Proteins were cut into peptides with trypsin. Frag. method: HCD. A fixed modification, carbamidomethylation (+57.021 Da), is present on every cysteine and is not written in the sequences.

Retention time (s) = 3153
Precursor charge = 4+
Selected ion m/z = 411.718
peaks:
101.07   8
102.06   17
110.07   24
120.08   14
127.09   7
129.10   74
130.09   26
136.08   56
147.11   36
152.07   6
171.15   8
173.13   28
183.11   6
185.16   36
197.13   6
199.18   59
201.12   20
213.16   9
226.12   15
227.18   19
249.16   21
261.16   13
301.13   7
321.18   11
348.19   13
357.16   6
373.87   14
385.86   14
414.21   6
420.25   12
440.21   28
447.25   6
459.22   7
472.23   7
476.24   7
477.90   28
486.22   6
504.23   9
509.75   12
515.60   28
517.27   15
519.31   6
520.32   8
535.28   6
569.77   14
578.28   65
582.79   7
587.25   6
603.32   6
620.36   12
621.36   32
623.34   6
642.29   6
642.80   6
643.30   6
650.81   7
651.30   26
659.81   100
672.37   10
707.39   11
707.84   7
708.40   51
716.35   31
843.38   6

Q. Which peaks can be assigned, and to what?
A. [(147.11, "y1 +K"), (261.16, "y2 +N"), (348.19, "y3 +S"), (476.24, "y4 +Q"), (509.75, "y8^2"), (578.28, "y9^2 +H"), (385.86, "y9^3"), (659.81, "y10^2 +Y"), (440.21, "y10^3"), (716.35, "y11^2 +L"), (477.90, "y11^3"), (515.60, "y12^3 +L"), (213.16, "b2 +VL"), (129.10, "y1-H2O"), (130.09, "y1-NH3"), (459.22, "y4-NH3"), (569.77, "y9-NH3^2"), (650.81, "y10-H2O^2"), (651.30, "y10-NH3^2"), (707.84, "y11-NH3^2"), (185.16, "a2"), (199.18, "internal-LL-CO"), (227.18, "internal-LL"), (301.13, "internal-YH"), (414.21, "internal-LYH"), (101.07, "Imm-Q"), (102.06, "Imm-E"), (110.07, "Imm-H"), (136.08, "Imm-Y")]

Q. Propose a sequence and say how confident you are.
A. VLLYHREQEQSNK (near certain, 99%)

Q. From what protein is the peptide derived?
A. Methylmalonic aciduria type A protein, mitochondrial (MMAA, Q8IVH4), residues 126 to 138.

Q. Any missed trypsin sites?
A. Cleavage was missed after R6, for a total of 1.

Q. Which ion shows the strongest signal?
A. The signal at m/z 659.81 is annotated y10^2: the last 10 residues (YHREQEQSNK), charge 2+.

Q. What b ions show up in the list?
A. b2.